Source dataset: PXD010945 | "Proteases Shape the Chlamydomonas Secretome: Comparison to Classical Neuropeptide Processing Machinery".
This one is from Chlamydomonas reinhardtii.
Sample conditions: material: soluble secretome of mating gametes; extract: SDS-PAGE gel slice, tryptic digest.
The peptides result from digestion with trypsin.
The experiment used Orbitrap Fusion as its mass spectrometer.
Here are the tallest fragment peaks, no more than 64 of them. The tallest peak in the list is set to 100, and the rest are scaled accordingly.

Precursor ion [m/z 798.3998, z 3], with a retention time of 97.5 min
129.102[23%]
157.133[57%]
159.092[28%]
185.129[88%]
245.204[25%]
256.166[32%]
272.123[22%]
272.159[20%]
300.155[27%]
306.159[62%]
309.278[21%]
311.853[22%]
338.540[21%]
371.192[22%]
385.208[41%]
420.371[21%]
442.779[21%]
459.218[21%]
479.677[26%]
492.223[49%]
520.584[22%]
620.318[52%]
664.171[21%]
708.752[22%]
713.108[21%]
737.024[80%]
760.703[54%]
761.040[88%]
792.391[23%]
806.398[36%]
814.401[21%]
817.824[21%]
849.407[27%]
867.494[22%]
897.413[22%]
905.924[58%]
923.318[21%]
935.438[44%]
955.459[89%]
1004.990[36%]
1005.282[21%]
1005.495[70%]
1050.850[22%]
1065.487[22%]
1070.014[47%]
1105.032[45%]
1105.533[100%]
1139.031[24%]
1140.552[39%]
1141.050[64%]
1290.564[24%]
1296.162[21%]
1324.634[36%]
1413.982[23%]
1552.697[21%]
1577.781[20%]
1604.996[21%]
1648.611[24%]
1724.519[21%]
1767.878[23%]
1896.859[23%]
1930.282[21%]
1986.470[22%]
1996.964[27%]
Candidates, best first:
* IAAEVVNDKELFEEWKGEMR | 0.99
Modifications: none; Formula: C106H165N27O34S; Precursor mass error: +1.8 ppm; Bonds covered: 12 of 19; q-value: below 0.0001; Protein match: Aspartate aminotransferase (CHLRE_02g097900v5, A8I263); Protein positions: 322-341
Marked peaks: 157.133 = a2, 159.092 = imm(W), 185.129 = b2, 256.166 = b3, 272.123 = int. AAE, 300.155 = int. AEV, 306.159 = y2, 371.192 = int. AAEV, 385.208 = b4, 459.218 = y7-H2O++, 492.223 = y4, 620.318 = y5, 737.024 = y18+++, 760.703 = y19+++, 761.040 = y19+++ M+1, 792.391 = parent-H2O+++, 806.398 = y6, 897.413 = y14-NH3++, 905.924 = y14++, 935.438 = y7, 955.459 = y15++, 1004.990 = y16++, 1005.495 = y16++ M+1, 1105.032 = y18++, 1105.533 = y18++ M+1, 1140.552 = y19++, 1141.050 = y19++ M+1, 1324.634 = y10